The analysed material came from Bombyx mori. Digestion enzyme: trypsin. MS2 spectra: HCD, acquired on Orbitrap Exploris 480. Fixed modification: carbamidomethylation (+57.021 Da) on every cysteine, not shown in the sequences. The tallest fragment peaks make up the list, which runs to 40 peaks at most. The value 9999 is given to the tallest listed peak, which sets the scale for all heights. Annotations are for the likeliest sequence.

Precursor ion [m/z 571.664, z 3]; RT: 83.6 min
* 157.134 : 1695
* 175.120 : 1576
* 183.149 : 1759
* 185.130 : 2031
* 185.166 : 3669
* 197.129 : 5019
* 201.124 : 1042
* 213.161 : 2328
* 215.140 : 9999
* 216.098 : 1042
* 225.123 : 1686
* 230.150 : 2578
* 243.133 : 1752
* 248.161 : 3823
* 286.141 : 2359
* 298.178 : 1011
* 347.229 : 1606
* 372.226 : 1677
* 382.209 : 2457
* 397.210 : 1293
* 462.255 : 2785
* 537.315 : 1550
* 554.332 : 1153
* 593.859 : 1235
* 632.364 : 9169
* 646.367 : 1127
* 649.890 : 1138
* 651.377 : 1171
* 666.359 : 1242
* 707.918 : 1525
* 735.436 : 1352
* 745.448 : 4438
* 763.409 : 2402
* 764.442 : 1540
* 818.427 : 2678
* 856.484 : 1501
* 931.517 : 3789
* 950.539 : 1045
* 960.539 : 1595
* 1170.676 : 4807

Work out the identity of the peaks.
157.13 is int(LA-CO) | 185.13 is int(LA) | 201.12 is int(LS) | 215.14 is a2 | 216.10 is int(SQ) | 225.12 is b2-H2O | 230.15 is y2-H2O | 243.13 is b2 | 248.16 is y2 | 286.14 is int(GID) | 298.18 is int(PLS) | 347.23 is y3 | 397.21 is b4-H2O | 462.26 is y4 | 537.32 is y10++ | 632.36 is y6 | 649.89 is y12++ | 735.44 is b7-H2O | 745.45 is y7 | 856.48 is y8-NH3 | 950.54 is b9-H2O | 960.54 is y9 | 1170.68 is y11

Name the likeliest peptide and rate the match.
ELATKPLSQLGIDVTK
Certainty: 0.99

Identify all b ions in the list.
b2.

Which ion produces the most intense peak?
Ion a2 is the peak at m/z 215.140: the first 2 residues (EL), charge 1+, minus CO.

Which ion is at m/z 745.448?
The peak at m/z 745.448 is assigned to y7, which represents the last 7 residues (LGIDVTK), charge 1+.